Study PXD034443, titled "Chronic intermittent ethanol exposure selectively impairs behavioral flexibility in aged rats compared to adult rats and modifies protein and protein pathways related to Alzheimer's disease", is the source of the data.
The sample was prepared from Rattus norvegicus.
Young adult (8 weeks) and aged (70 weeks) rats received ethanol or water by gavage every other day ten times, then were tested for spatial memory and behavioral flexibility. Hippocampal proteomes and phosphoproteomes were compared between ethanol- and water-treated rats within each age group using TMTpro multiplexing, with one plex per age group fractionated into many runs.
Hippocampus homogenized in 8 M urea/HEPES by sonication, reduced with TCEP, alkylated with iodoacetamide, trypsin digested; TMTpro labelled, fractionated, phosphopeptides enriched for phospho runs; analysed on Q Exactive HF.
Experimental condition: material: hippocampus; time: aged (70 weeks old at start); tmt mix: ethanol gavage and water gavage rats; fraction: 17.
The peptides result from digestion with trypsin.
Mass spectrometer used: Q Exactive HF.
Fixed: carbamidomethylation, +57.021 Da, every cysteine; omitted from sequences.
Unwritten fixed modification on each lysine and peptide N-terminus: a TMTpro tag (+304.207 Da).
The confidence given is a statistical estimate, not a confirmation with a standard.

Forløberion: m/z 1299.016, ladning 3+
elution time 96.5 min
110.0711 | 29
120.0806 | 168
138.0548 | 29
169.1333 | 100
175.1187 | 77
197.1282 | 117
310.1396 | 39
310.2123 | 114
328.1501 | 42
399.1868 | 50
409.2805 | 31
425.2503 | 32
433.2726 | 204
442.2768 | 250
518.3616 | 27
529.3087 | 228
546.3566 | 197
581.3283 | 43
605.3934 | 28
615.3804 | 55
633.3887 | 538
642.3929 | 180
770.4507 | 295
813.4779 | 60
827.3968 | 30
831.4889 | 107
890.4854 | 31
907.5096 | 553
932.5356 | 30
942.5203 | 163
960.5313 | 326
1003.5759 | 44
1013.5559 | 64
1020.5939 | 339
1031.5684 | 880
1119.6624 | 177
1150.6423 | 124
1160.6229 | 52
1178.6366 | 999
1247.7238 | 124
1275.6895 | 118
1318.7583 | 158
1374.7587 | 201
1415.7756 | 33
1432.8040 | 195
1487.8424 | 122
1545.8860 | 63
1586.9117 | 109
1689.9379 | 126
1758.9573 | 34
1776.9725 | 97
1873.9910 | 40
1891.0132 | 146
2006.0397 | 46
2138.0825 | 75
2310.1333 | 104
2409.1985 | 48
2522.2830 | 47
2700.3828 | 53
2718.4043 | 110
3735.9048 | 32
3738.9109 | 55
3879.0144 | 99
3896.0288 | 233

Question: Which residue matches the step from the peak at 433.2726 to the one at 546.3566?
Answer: With a residue mass of 113.0841, leucine or isoleucine (L/I) matches the gap of 113.0840.

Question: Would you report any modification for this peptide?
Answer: Nope.

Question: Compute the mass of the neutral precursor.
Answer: 3894.026 Da, calculated as (m/z − 1.00728) × 3.

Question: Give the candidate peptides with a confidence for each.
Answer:
  QLSPTEAFPVLVGDMDNSGSLNAQVIHQLSPGLR (prob. 99%)

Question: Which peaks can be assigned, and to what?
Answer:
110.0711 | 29 imm. H
120.0806 | 168 imm. F
138.0548 | 29 ?
169.1333 | 100 internal-PV-28
175.1187 | 77 y1
197.1282 | 117 internal-PV
310.1396 | 39 internal-PTE-18
310.2123 | 114 internal-PVL
328.1501 | 42 internal-PTE
399.1868 | 50 internal-PTEA
409.2805 | 31 internal-PVLV
425.2503 | 32 y4-17
433.2726 | 204 b1
442.2768 | 250 y4
518.3616 | 27 a2
529.3087 | 228 y5
546.3566 | 197 b2
581.3283 | 43 internal-PVLVGD
605.3934 | 28 a3
615.3804 | 55 b3-18
633.3887 | 538 b3
642.3929 | 180 y6
770.4507 | 295 y7
813.4779 | 60 b5-18
827.3968 | 30 ?
831.4889 | 107 b5
890.4854 | 31 y8-17
907.5096 | 553 y8
932.5356 | 30 a6
942.5203 | 163 b6-18
960.5313 | 326 b6
1003.5759 | 44 y9-17
1013.5559 | 64 b7-18
1020.5939 | 339 y9
1031.5684 | 880 b7
1119.6624 | 177 y10
1150.6423 | 124 a8
1160.6229 | 52 b8-18
1178.6366 | 999 b8
1247.7238 | 124 y11
1275.6895 | 118 b9
1318.7583 | 158 y12
1374.7587 | 201 b10
1415.7756 | 33 y13-17
1432.8040 | 195 y13
1487.8424 | 122 b11
1545.8860 | 63 y14
1586.9117 | 109 b12
1689.9379 | 126 y16
1758.9573 | 34 b14
1776.9725 | 97 y17
1873.9910 | 40 y18-17
1891.0132 | 146 y18
2006.0397 | 46 y19
2138.0825 | 75 ?
2310.1333 | 104 ?
2409.1985 | 48 ?
2522.2830 | 47 ?
2700.3828 | 53 y26-17
2718.4043 | 110 ?
3735.9048 | 32 ?
3738.9109 | 55 ?
3879.0144 | 99 ?
3896.0288 | 233 ?